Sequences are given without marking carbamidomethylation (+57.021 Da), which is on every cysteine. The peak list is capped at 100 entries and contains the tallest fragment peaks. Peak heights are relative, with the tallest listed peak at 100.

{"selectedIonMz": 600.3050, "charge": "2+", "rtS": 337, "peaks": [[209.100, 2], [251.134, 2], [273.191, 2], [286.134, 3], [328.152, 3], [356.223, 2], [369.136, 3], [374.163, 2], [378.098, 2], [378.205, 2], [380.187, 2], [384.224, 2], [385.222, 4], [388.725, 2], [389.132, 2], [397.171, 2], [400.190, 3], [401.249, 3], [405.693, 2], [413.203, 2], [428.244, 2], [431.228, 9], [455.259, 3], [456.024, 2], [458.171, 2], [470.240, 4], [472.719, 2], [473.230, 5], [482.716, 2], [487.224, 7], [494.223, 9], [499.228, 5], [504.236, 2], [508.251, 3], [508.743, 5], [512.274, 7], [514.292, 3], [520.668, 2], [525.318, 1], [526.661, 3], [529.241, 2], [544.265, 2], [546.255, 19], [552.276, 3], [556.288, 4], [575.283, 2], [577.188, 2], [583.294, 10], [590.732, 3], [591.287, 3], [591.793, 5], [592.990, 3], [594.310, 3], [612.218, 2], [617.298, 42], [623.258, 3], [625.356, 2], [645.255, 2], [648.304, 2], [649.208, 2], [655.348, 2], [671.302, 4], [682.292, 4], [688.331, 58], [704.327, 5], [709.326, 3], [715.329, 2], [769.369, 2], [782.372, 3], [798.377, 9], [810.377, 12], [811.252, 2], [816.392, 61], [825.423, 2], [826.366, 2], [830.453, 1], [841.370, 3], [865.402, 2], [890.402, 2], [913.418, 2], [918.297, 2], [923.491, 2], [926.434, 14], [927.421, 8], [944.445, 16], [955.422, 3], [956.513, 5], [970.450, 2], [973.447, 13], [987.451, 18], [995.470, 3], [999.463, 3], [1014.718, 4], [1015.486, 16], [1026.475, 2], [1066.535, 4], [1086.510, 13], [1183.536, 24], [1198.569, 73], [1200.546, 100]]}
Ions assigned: 431.228 is y3+, 546.255 is y4+, 617.298 is y5+, 688.331 is y6+, 816.392 is y7+, 944.445 is y8+, 472.719 is y8++, 1015.486 is y9+, 508.251 is y9++, 1086.510 is y10+, 384.224 is b4+, 512.274 is b5+, 769.369 is b8+, 529.241 is y4-NH3+, 671.302 is y6-NH3+, 798.377 is y7-H2O+, 400.190 is y7-NH3++, 926.434 is y8-H2O+, 927.421 is y8-NH3+, 356.223 is a4+, 591.793 is precursor-NH3++
Proposed peptide: LAAQQAADQQR - 99%
Molecular formula: C48H82N18O18; Calculated mass: 1198.6054 Da; Mass error: -8.3 ppm; Share of listed intensity explained: 40%; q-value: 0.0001; Source protein: 40S ribosomal protein S3 (PDIGIT_LOCUS6129, A0A9W4XIP6); Organism: Periconia digitata; Precursor neutral mass: 1198.595 Da; Termini: one end was not made by the enzyme; Order not shown by the fragments: Q9-R11

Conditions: Biological source: Periconia digitata. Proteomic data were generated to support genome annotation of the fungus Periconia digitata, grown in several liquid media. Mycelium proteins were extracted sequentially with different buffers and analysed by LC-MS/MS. Sample details: strain: Y3 (CNCM I-4278); material: mycelium. Proteins were digested with trypsin. MS/MS acquired on timsTOF Pro.